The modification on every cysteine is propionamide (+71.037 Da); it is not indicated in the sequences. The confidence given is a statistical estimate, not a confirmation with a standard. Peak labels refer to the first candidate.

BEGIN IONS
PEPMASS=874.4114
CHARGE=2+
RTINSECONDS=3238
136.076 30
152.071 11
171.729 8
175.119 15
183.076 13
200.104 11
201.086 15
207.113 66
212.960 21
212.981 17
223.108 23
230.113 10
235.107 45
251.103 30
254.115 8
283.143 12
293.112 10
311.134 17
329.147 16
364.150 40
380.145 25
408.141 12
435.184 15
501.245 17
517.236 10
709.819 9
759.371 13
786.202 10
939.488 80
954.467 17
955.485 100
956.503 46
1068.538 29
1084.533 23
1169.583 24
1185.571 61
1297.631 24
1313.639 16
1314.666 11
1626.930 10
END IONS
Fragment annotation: y1+ +R = 175.119, y3+ +YY = 501.245, y7+ = 955.485, y8+ +E = 1084.533, y9+ +T = 1185.571, y10+ +Q = 1313.639, b2+ +AY = 235.107, b3+ +E = 364.150, b4+ +A = 435.184, a2+ = 207.113, int EA-H2O = 183.076, int AQ = 200.104, int EA = 201.086, int QT = 230.113, int YE = 293.112, int EAQ-H2O = 311.134, int EAQ = 329.147, immonium Y = 136.076
Suggested sequence: AYEAQTEP(ox)VLEYYR
How sure: 35%

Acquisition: Species of origin: Bos taurus. The sample: strain: German Holstein; material: kidney cortex and medulla; medium: total mixed ration, 15% crude protein. Digestion: trypsin. Measured on Q Exactive HF.